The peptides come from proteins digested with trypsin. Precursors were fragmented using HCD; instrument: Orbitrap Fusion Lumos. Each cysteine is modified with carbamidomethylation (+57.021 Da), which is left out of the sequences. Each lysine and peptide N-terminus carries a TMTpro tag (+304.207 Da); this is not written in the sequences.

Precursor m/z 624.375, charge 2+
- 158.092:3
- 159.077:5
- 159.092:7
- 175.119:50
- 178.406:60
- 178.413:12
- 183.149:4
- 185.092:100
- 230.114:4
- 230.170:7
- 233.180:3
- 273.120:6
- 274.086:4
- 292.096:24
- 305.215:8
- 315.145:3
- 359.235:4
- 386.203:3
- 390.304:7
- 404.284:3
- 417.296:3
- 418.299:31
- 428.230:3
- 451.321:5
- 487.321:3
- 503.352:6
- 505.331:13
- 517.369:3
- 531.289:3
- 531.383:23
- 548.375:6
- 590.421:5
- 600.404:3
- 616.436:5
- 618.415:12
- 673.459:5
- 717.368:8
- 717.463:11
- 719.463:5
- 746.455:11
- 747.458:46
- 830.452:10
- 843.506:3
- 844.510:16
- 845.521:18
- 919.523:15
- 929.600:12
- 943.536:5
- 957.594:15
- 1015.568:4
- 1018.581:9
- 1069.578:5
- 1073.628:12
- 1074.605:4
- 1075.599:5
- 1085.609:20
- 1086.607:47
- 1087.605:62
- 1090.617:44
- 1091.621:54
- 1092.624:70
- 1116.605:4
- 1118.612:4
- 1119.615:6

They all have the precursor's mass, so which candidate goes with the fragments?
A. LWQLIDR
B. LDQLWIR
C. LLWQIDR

LLWQIDR (C). A count of matched b and y ions gives 5 for A, 4 for B and 9 for C.

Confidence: 0.98
Peak labels: 175.119 is y(1) +R; 531.289 is y(4) +QID; 717.368 is y(5) +W; 830.452 is y(6) +L; 418.299 is b(1) +L; 531.383 is b(2) +L; 717.463 is b(3) +W; 845.521 is b(4) +Q; 1073.628 is b(6) +ID; 158.092 is y(1)-NH3; 273.120 is y(2)-NH3; 386.203 is y(3)-NH3; 390.304 is a(1); 159.092 is imm W; 305.215 is cleaved tag